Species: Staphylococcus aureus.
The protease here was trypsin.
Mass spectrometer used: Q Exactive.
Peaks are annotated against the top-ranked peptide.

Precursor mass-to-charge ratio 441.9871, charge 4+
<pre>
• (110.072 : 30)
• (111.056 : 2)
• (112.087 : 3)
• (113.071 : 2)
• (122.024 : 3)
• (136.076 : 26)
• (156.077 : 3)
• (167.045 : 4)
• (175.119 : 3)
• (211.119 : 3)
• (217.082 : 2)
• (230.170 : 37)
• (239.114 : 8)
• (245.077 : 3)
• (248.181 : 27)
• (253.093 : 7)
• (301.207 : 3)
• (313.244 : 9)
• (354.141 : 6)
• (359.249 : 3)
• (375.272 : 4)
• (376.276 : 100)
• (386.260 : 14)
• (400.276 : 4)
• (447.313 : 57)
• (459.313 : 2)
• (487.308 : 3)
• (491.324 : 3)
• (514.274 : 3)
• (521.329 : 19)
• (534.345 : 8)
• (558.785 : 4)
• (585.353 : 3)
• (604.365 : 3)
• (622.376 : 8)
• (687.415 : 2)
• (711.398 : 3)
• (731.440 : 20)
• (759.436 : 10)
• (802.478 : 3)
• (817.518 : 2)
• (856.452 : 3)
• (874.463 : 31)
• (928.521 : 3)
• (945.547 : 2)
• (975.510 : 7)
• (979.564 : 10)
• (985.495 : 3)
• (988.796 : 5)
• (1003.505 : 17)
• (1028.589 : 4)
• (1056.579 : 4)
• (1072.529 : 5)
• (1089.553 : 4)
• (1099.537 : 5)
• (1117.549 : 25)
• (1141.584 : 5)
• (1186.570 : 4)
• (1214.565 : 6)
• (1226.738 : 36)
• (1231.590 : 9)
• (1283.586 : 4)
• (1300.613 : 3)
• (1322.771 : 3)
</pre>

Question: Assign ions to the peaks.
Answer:
ion	m/z
Imm-H	110.072
Imm-Y	136.076
int. TH-CO	211.119
int. DE-CO	217.082
intact tag	230.170
int. TH	239.114
int. DE	245.077
int. HD	253.093
int. THD	354.141
y1-NH3	359.249
y1	376.276
y2	447.313
int. K(+229.16)T	459.313
b2	521.329
y3	534.345
b3-H2O	604.365
b3	622.376
int. K(+229.16)THD	711.398
a4	731.440
b4	759.436
b5-H2O	856.452
b5	874.463
a6	975.510
b6-H2O	985.495
b6	1003.505
a7	1089.553
b7-H2O	1099.537
b7	1117.549
b8-NH3	1214.565
b8	1231.590
b9-H2O	1300.613

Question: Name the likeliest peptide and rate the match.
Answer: YK(+229.16)THDENNSAK(+229.16)
How sure: high

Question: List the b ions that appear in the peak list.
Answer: b2, b3, b4, b5, b6, b7 and b8.